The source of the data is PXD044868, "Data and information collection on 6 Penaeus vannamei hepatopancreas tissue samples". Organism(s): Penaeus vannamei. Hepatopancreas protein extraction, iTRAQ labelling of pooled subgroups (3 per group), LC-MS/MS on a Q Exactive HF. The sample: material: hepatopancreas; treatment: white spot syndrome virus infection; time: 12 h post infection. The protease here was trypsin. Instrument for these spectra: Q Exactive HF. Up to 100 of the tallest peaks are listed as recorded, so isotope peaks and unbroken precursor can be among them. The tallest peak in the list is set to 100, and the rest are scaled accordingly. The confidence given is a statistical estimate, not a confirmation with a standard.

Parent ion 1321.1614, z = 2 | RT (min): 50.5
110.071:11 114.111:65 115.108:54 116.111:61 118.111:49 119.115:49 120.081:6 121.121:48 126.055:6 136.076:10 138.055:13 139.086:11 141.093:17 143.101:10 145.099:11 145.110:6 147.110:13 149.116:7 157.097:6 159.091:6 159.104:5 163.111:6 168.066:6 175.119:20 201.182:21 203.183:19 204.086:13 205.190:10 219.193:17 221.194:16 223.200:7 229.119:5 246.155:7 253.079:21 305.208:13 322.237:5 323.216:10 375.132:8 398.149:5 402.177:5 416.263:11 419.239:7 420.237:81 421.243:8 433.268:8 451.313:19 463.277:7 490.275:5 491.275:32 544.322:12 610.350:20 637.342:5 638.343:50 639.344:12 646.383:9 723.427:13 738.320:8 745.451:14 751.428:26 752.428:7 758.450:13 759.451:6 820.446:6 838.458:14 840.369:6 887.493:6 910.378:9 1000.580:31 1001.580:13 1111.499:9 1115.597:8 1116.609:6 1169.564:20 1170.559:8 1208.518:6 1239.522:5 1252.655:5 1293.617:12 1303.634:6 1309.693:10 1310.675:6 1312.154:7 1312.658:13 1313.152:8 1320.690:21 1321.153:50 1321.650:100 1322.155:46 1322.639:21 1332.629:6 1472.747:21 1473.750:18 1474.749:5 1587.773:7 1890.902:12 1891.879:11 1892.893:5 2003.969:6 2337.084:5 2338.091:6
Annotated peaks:
m/z 175.119: y1
m/z 246.155: y2
m/z 416.263: y4
m/z 544.322: y5
m/z 758.450: y7
m/z 887.493: y8
m/z 1000.580: y9
m/z 1115.597: y10
m/z 1252.655: y11
m/z 1309.693: y12
m/z 1472.747: y13
m/z 1587.773: y14
m/z 1890.902: y17
m/z 2003.969: y18
m/z 420.237: b1
m/z 491.275: b2
m/z 638.343: b3
m/z 751.428: b4
m/z 838.458: b5
m/z 1169.564: b8
m/z 1332.629: b9
m/z 820.446: b5-H2O
m/z 463.277: a2
m/z 610.350: a3
m/z 1312.154: parent-H2O²⁺
m/z 1312.658: parent-NH3²⁺
m/z 1321.153: parent²⁺
m/z 229.119: internal-DL
m/z 110.071: imm(H)
m/z 136.076: imm(Y)
m/z 114.111: reporter ion
m/z 115.108: reporter ion
m/z 116.111: reporter ion
m/z 118.111: reporter ion
m/z 119.115: reporter ion
m/z 121.121: reporter ion
m/z 421.243: b1 iso1
m/z 639.344: b3 iso1
m/z 752.428: b4 iso1
m/z 759.451: y7 iso1
m/z 1001.580: y9 iso1
m/z 1116.609: y10 iso1
m/z 1170.559: b8 iso1
m/z 1313.152: parent-NH3²⁺ iso1
m/z 1321.650: parent²⁺ iso1
m/z 1322.155: parent²⁺ iso2
m/z 1473.750: y13 iso1
m/z 1474.749: y13 iso2
Best hit: (itraq8)-DAFISSEDYGHDLETIQGLAR
ID confidence: 0.99
Elemental formula: C108[13C]7H177N30[15N]O40
Precursor mass error: +4.1 ppm
Share of listed intensity explained: 68%
Precursor neutral mass: 2640.308 Da